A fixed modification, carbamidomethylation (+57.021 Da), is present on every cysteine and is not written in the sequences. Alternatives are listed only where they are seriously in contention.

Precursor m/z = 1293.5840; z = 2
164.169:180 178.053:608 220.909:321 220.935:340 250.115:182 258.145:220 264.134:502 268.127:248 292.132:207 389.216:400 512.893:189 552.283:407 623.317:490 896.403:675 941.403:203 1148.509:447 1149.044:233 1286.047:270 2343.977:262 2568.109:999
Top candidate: QYPSTSTTVEGHTDSVGTDAYNQK
Posterior probability: 60%
Observed mass: 2585.153 Da
Ion assignments: 389.216 y(3)+; 552.283 y(4)+; 623.317 y(5)+; 896.403 y(8)+; 292.132 b(2)+; 258.145 y(2)-NH3+; 264.134 a(2)+

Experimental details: The enzyme used for digestion was trypsin. Instrument used: Orbitrap Fusion. Fragment m/z values are singly charged equivalents where a charge could be assigned, and as recorded otherwise.